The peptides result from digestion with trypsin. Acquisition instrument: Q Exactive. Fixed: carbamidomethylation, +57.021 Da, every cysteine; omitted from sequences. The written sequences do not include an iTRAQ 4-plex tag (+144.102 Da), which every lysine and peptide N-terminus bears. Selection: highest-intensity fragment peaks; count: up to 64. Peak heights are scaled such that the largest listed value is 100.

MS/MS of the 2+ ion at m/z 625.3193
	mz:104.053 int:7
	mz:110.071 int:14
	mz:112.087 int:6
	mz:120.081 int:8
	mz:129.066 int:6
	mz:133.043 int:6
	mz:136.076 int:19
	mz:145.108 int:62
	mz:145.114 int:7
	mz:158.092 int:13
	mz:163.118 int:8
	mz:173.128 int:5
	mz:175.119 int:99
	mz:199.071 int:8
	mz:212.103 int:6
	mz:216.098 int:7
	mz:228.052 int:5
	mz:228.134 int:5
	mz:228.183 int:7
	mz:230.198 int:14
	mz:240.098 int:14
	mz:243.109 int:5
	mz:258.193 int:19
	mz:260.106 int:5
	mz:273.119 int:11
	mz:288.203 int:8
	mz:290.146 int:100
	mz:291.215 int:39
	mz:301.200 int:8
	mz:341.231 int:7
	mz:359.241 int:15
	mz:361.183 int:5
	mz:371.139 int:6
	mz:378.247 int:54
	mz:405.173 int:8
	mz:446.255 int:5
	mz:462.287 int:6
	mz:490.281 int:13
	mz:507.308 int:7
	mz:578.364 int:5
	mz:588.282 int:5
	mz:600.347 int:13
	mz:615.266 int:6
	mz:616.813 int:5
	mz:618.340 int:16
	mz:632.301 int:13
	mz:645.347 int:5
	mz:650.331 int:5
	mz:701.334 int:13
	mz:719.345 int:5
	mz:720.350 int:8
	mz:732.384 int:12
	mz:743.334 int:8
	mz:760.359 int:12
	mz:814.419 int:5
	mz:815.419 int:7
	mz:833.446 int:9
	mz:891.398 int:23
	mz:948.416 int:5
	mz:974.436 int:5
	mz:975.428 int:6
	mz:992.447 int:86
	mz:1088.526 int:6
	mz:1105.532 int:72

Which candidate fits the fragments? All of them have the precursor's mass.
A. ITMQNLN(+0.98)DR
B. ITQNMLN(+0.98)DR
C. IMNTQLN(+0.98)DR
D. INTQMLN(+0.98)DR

A. b and y ions matched in the spectrum: 12 for A, 8 for B, 6 for C and 6 for D.

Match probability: 85%
Runners-up: LTMQNLN(+0.98)DR [15%]
Interpreted peaks (first sequence): 104.053 = Imm-M, 112.087 = Imm-R-NH3, 145.108 = whole tag, 158.092 = y1-NH3, 175.119 = y1, 228.134 = int. NL, 230.198 = a1, 243.109 = int. QN, 258.193 = b1, 260.106 = int. MQ, 273.119 = y2-NH3, 290.146 = y2, 341.231 = b2-H2O, 359.241 = b2, 405.173 = y3, 462.287 = a3, 490.281 = b3, 616.813 = p-NH3++, 618.340 = b4, 632.301 = y5, 732.384 = b5, 743.334 = y6-NH3, 760.359 = y6, 891.398 = y7, 974.436 = y8-H2O, 975.428 = y8-NH3, 992.447 = y8